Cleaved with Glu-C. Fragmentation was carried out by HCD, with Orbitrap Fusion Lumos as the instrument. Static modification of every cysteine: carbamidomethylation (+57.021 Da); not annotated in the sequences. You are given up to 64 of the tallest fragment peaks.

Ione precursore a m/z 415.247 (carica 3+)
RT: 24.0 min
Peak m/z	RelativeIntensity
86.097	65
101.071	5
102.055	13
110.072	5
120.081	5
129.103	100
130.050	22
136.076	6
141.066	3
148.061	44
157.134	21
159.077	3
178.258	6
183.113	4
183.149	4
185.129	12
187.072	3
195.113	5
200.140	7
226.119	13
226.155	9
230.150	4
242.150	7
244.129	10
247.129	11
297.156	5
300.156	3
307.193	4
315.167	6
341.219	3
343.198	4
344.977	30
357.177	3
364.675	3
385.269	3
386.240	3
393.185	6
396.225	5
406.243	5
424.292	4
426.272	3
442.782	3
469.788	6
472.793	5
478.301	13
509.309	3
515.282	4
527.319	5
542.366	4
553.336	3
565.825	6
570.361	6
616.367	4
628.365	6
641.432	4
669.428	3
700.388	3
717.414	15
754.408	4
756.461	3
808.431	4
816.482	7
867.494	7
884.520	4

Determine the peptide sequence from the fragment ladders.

The neutral mass is 1242.719 Da for the 3+ precursor at m/z 415.247.

y-ion ladder, read starting at the C-terminus, from H2O plus a proton (19.018):
y1 148.061: +129.043 = E
y2 247.129: +99.068 = V
y? 616.367: +369.238 = a gap that this step does not resolve
y? 717.414: +101.047 = T
y? 816.482: +99.068 = V
Subtracting the last y ion from MH+: 427.24 = a gap that this step does not resolve

Reading the b ions from the N-terminus, with a proton (1.007) as the start:
b2 185.129: +184.122 = a gap that could be A + L/I
b3 300.156: +115.027 = D
b5 527.319: +227.163 = a gap that could be K + V
b6 628.365: +101.046 = T
b7 756.461: +128.096 = K

Across the two ladders, b 300.156 to the complement of y 816.482: 128.10 = K
Across the two ladders, b 756.461 to the complement of y 247.129: 241.14 = a gap that could be L/I + Q

These singly charged ions give only part of the sequence: [184.122]DKVTK[241.14]VE.

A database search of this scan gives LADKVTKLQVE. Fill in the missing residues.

LA accounts for the 184.122 gap (calc. 184.121).
LQ accounts for the 241.14 gap (calc. 241.143).
Total: 1242.718 Da calculated, 1242.719 Da from the precursor.

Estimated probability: 0.99
Peak assignments: 148.061 y_1, 247.129 y_2, 616.367 y_5, 717.414 y_6, 816.482 y_7, 472.793 y_8++, 565.825 y_10++, 185.129 b_2, 300.156 b_3, 527.319 b_5, 628.365 b_6, 756.461 b_7, 130.050 y_1-H2O, 357.177 y_3-H2O, 700.388 y_6-NH3, 509.309 b_5-H2O, 426.272 b_8-H2O++, 157.134 a_2, 159.077 AD-CO internal, 187.072 AD internal, 230.150 TK internal, 242.150 LQ internal, 244.129 DK internal, 315.167 ADK internal, 341.219 LQV internal, 343.198 DKV internal, 86.097 immonium L/I, 101.071 immonium Q, 102.055 immonium E